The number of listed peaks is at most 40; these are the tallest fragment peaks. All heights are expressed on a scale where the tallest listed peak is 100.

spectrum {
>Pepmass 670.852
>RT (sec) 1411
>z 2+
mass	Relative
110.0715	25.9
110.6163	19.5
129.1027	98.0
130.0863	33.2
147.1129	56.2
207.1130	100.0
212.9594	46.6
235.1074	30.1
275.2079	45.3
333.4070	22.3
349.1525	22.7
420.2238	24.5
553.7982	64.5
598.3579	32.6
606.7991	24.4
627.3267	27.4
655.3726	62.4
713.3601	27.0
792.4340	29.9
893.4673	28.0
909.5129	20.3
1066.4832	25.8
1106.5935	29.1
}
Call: SFGGVTHGPPEKK
Match confidence: 0.99
Modifications: none
Formula: C60H93N17O18
Calculated monoisotopic mass: 1339.6884 Da
Intensity explained: 79%
Bonds covered: 9 of 12
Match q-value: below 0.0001
Organism: Bos taurus
Precursor neutral mass: 1339.689 Da
Annotation: 147.1129 -> y1; 275.2079 -> y2; 598.3579 -> y5; 655.3726 -> y6; 792.4340 -> y7; 893.4673 -> y8; 1106.5935 -> y11; 553.7982 -> y11 2+; 627.3267 -> y12 2+; 235.1074 -> b2; 349.1525 -> b4; 1066.4832 -> b11; 129.1027 -> y1-H2O; 130.0863 -> y1-NH3; 207.1130 -> a2; 110.0715 -> immonium H

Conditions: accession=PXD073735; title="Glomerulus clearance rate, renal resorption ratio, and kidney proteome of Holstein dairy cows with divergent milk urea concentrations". Source organism: Bos taurus. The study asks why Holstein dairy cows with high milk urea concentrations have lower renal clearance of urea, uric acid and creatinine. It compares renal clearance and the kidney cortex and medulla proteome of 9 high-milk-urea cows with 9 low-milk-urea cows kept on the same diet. enzyme=trypsin. Note that the instrument was Q Exactive HF.